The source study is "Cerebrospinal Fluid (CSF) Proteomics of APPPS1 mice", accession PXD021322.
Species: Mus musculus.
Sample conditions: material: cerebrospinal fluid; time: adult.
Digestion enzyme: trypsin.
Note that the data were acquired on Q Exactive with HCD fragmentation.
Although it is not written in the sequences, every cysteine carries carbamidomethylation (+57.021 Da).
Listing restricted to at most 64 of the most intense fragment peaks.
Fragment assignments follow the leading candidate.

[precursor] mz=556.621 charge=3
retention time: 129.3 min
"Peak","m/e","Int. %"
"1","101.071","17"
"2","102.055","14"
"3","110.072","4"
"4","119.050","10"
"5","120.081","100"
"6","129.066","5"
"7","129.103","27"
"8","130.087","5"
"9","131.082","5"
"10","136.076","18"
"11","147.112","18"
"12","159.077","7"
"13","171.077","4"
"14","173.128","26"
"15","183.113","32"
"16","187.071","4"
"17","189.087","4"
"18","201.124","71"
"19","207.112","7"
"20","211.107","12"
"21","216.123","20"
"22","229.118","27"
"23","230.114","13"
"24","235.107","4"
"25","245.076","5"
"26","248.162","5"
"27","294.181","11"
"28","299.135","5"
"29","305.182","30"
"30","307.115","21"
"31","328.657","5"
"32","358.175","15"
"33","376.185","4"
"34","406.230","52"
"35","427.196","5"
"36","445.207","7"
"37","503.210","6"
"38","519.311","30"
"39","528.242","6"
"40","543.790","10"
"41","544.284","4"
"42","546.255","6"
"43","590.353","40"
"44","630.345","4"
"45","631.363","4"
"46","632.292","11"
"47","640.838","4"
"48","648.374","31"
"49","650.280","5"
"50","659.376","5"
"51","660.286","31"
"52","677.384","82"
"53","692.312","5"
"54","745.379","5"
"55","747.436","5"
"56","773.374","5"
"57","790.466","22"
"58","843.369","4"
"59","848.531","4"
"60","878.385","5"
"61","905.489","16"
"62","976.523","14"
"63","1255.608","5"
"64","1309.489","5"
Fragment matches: immonium F (120.081), y7+ (677.384), a2+ (201.124), y4+ (406.230), y6+ (590.353), y3+ (305.182), y5+ (519.311), y1-H2O+ (129.103), b2+ (229.118), y8+ (790.466), y1+ (147.112), immonium Q (101.071), y9+ (905.489), b3-H2O+ (358.175), a1+ (102.055), y10+ (976.523), int. TQ (230.114), b2-H2O+ (211.107), y11-H2O++ (543.790), int. FS-CO (207.112), b4-H2O+ (445.207), int. SA (159.077), b5-H2O+ (546.255), y1-NH3+ (130.087), b6+ (692.312), int. SA-CO (131.082), y2+ (248.162), b8+ (878.385), y7-H2O+ (659.376), int. AD (187.071), int. ST (189.087), b3+ (376.185), int. ST-H2O (171.077), y11-NH3++ (544.284), int. FS (235.107)
Likeliest peptide: EVFSTQADLSAITGTK (prob. 99%)
Elemental formula: C72H118N18O27 | Matched intensity: 70% | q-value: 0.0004 | Neutral mass: 1666.841 Da | Residues whose order the peaks leave open: E1-V2, S4-Q6